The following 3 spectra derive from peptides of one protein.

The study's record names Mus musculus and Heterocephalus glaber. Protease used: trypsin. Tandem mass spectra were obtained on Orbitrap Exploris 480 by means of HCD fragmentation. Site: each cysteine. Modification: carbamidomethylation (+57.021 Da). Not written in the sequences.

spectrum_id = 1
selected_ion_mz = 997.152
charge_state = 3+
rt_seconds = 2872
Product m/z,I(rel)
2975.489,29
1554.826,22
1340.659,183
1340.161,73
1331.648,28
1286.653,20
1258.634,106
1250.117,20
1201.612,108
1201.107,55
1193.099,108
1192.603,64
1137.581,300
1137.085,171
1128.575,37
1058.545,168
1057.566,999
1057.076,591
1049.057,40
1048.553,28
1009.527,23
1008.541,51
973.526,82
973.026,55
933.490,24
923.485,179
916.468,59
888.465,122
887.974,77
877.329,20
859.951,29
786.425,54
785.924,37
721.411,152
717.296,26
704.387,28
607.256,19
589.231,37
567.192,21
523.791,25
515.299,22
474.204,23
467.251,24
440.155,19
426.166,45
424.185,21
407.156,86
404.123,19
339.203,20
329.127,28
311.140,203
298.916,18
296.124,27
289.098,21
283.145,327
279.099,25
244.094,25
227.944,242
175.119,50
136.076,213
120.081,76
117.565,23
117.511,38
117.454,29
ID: YFYDQCPAVAGFGPIEQLPDYNRIR
ID confidence: almost certain
Also possible: none
Peak labels: 120.081 (F immonium); 136.076 (Y immonium); 175.119 (y1+); 244.094 (int DQ); 279.099 (int YD); 283.145 (a2+); 289.098 (int QC); 311.140 (b2+); 329.127 (int CPA); 339.203 (int QLP); 404.123 (int DQC); 407.156 (int YDQ); 426.166 (int FYD); 467.251 (y7++); 474.204 (b3+); 523.791 (y8++); 567.192 (int YDQC); 589.231 (b4+); 704.387 (y5-NH3+); 717.296 (b5+); 721.411 (y5+); 785.924 (y13++); 786.425 (y13++ iso1); 877.329 (b6+); 887.974 (y15++); 916.468 (y7-NH3+); 923.485 (y16++); 933.490 (y7+); 973.026 (y17++); 973.526 (y17++ iso1); 1008.541 (y18++); 1048.553 (y19-NH3++); 1049.057 (y19-NH3++ iso1); 1057.076 (y19++); 1128.575 (y20-NH3++); 1137.085 (y20++); 1137.581 (y20++ iso1); 1192.603 (y21-NH3++); 1193.099 (y21-NH3++ iso1); 1201.107 (y21++); 1201.612 (y21++ iso1); 1250.117 (y22-NH3++); 1258.634 (y22++); 1286.653 (y10-NH3+); 1331.648 (y23-NH3++); 1340.161 (y23++); 1340.659 (y23++ iso1)

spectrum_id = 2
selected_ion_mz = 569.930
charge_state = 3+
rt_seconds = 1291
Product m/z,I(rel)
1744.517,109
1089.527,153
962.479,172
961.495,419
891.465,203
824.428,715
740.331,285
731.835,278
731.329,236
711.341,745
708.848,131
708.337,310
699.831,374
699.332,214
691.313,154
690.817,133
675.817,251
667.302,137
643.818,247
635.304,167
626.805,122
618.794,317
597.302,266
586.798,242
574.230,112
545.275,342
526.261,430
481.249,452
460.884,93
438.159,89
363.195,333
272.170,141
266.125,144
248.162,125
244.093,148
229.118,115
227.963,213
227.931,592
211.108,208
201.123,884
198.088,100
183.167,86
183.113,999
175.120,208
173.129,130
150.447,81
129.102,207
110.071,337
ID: EVENM[+15.9949]GAHLNAYSTR
ID confidence: almost certain
Also possible: none
Peak labels: 110.071 (H immonium); 175.120 (y1+); 201.123 (a2+); 211.108 (b2-H2O+); 229.118 (b2+); 244.093 (int EN); 266.125 (int GAH); 363.195 (y3+); 481.249 (y8++); 526.261 (y4+); 545.275 (y10++); 586.798 (y11-CH4SO++); 597.302 (y5+); 618.794 (y11++); 643.818 (y12-CH4SO++); 667.302 (y12-NH3++); 675.817 (y12++); 708.337 (y13-CH4SO++); 711.341 (y6+); 731.329 (y13-H2O++); 731.835 (y13-NH3++); 740.331 (y13++); 824.428 (y7+); 961.495 (y8+); 1089.527 (y10+)

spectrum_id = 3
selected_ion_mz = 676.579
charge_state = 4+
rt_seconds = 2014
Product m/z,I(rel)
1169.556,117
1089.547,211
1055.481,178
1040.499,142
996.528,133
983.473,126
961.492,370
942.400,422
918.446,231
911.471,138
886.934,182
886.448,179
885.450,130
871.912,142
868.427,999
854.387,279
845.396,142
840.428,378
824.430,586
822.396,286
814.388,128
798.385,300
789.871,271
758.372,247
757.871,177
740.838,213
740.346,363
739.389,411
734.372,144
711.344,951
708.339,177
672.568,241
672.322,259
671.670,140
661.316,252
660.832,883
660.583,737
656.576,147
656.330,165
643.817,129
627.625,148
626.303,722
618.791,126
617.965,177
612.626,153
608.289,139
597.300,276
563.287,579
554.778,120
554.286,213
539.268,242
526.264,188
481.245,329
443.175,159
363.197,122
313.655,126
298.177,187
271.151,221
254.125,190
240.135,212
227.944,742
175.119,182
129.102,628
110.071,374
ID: NRPGNSLEKEVENM[+15.9949]GAHLNAYSTR
ID confidence: almost certain
Also possible: none
Peak labels: 110.071 (H immonium); 175.119 (y1+); 254.125 (b2-NH3+); 271.151 (b2+); 313.655 (b6++); 363.197 (y3+); 481.245 (y8++); 526.264 (y4+); 539.268 (b5+); 554.286 (b10-H2O++); 554.778 (b10-NH3++); 563.287 (b10++); 597.300 (y5+); 608.289 (b6-H2O+); 612.626 (y16+++); 618.791 (y11++); 626.303 (b6+); 660.583 (p-CH4SO++++); 660.832 (p-CH4SO++++ iso1); 672.322 (p-NH3++++); 672.568 (p-NH3++++ iso1); 708.339 (y13-CH4SO++); 711.344 (y6+); 734.372 (b13++); 739.389 (b7+); 740.346 (y13++); 757.871 (y14-CH4SO++); 758.372 (y14-CH4SO++ iso1); 789.871 (y14++); 822.396 (y15-CH4SO++); 824.430 (y7+); 845.396 (y15-H2O++); 854.387 (y15++); 868.427 (b8+); 871.912 (b16++); 886.448 (y16-CH4SO++); 918.446 (y16++); 961.492 (y8+); 996.528 (b9+); 1089.547 (y10+)

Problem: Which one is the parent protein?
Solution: Cytochrome b-c1 complex subunit 1, mitochondrial (LOC101719627, G5AVL7, Heterocephalus glaber).

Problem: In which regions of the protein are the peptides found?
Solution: NRPGNSLEKEVENMGAHLNAYSTR (103-126), EVENMGAHLNAYSTR (112-126), YFYDQCPAVAGFGPIEQLPDYNRIR (448-472).

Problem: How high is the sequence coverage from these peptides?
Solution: 49/480 residues (10%).